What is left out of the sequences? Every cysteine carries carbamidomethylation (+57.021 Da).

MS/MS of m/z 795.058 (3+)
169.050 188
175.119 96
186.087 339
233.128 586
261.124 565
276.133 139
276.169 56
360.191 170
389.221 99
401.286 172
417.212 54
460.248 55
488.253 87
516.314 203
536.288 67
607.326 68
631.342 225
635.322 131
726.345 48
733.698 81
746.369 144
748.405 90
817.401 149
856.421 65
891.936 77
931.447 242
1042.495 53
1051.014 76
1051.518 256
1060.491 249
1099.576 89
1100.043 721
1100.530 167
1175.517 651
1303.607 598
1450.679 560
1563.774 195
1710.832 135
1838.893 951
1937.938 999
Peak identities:
  1838.893 y(16)+
  1175.517 y(10)+
  1303.607 y(11)+
  233.128 internal PY-CO
  261.124 internal PY
  1450.679 y(12)+
  186.087 b(2)+
  1060.491 y(9)+
  931.447 y(8)+
  631.342 y(5)+
  516.314 y(4)+
  1563.774 y(13)+
  401.286 y(3)+
  360.191 internal PYV
  817.401 y(7)+
  746.369 y(6)+
  276.133 internal GAF
  1710.832 y(14)+
  635.322 internal PYVGAF
  389.221 internal GAFL
  175.119 y(1)+
  488.253 internal QPYV
  1051.014 y(18)++
  276.169 internal FK
  417.212 internal PYVG
What it could be:
1) GQPYVGAFLFKDENADDDIIR (prob. 99%)
Modifications: none | Formula: C107H159N27O35 | Bonds covered: 16 of 20 | From protein: Lon protease homolog, mitochondrial (PIM1, A0A8S9A5D7) | Protein's organism: Sordaria macrospora | Observed mass: 2382.152 Da | Stretches of unproven order: G1-Q2, Y4-V5, G6-A7

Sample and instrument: Sampled organism(s): Sordaria macrospora. The sample: strain: R19027 (wild type); genotype: wild type; genome: PRJNA391581; material: mycelium; time: 7 days; medium: BMM liquid medium; method: trypsin digestion, pH 8. Digested with trypsin.